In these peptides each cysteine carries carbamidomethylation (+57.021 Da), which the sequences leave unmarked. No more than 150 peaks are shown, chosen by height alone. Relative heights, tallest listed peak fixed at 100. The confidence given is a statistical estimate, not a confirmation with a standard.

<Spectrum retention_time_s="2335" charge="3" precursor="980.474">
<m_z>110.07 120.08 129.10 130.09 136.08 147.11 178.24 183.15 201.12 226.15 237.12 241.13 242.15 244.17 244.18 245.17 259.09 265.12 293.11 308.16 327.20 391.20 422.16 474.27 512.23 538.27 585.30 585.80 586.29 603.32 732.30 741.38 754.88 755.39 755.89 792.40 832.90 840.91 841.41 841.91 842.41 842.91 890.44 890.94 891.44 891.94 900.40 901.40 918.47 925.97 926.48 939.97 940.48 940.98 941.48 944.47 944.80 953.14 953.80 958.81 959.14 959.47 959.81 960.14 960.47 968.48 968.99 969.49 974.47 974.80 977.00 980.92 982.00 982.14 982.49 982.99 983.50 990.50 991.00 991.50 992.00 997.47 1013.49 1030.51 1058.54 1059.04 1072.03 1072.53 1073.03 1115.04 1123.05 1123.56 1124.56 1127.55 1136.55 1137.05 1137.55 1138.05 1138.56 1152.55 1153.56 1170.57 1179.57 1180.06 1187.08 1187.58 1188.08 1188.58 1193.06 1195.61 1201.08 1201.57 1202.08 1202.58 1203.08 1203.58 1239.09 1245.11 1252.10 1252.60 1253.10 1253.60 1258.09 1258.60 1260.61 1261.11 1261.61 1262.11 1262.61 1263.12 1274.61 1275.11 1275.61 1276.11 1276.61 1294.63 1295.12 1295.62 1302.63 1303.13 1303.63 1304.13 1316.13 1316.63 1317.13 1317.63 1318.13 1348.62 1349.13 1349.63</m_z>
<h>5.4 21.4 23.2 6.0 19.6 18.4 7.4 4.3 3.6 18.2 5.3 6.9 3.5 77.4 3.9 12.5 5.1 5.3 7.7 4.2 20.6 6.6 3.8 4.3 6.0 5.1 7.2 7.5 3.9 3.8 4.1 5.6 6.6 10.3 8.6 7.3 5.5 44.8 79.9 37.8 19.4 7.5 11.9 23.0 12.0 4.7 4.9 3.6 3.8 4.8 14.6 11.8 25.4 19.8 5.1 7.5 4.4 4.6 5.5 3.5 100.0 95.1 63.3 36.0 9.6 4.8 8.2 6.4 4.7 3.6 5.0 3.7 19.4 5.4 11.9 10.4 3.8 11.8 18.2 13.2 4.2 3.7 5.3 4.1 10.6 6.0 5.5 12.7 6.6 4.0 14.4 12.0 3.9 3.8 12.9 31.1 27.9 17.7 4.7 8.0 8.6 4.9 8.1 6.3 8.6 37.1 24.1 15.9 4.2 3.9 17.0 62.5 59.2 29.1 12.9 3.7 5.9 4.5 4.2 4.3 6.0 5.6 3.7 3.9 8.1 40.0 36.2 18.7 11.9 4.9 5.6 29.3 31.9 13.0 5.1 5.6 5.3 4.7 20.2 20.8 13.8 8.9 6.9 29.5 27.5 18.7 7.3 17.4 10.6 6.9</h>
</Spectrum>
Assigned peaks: 147.11 = y1 +K, 244.17 = y2 +P, 391.20 = y3 +M(ox), 538.27 = y4 +F, 1170.57 = b10, 585.80 = b10^2+, 755.39 = b13^2+ +PIE, 841.41 = b15^2+ +GD, 890.94 = b16^2+ +V, 940.48 = b17^2+ +V, 991.00 = b18^2+ +T, 1072.53 = b19^2+ +Y, 1137.05 = b20^2+ +E, 1201.57 = b21^2+ +E, 1275.11 = b22^2+ +F, 1348.62 = b23^2+ +M(ox), 129.10 = y1-18, 130.09 = y1-17, 226.15 = y2-18, 327.20 = y3-64, 474.27 = y4-64, 603.32 = y5-64, 241.13 = b2-17, 997.47 = b9-17, 1152.55 = b10-18, 1153.56 = b10-17, 832.90 = b15-17^2+, 1193.06 = b21-17^2+, 959.14 = prec-64^3+, 974.47 = prec-18^3+, 201.12 = int(VT), 237.12 = int(TY-28), 259.09 = int(EQ(deam)), 265.12 = int(TY), 293.11 = int(YE), 422.16 = int(YEE), 512.23 = int(PIEGD), 120.08 = immonium F, 136.08 = immonium Y, 245.17 = y2 isotope, 586.29 = b10^2+ isotope, 755.89 = b13^2+ isotope, 841.91 = b15^2+ isotope, 842.41 = b15^2+ 2nd isotope, 842.91 = b15^2+ 3rd isotope, 891.44 = b16^2+ isotope, 891.94 = b16^2+ 2nd isotope, 940.98 = b17^2+ isotope, 941.48 = b17^2+ 2nd isotope, 959.47 = prec-64^3+ isotope, 959.81 = prec-64^3+ 2nd isotope, 960.14 = prec-64^3+ 3rd isotope, 974.80 = prec-18^3+ isotope, 991.50 = b18^2+ isotope, 992.00 = b18^2+ 2nd isotope, 1073.03 = b19^2+ isotope, 1137.55 = b20^2+ isotope, 1138.05 = b20^2+ 2nd isotope, 1138.56 = b20^2+ 3rd isotope, 1202.08 = b21^2+ isotope, 1202.58 = b21^2+ 2nd isotope, 1203.08 = b21^2+ 3rd isotope, 1275.61 = b22^2+ isotope, 1276.11 = b22^2+ 2nd isotope, 1276.61 = b22^2+ 3rd isotope, 1349.13 = b23^2+ isotope, 1349.63 = b23^2+ 2nd isotope
What it could be: {"TREQ(deam)CGPALRPIEGDVVTYEEFM(ox)PK": "doubtful", "TREQCGPALRPIEGDVVTYEEFM(ox)PK picked at isotope +1": "doubtful"}
Neutral mass: 2938.400 Da

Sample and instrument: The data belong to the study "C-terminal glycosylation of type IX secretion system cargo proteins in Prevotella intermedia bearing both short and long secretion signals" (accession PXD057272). The sample under study is from Prevotella intermedia ATCC 25611 = DSM 20706. Experimental condition: strain: ATCC 25611; medium: brain-heart infusion and tryptic soy broth with hemin, vitamin K and cysteine; time: 24 h growth. Proteins were cut into peptides with trypsin. MS/MS acquired on Orbitrap Fusion Lumos.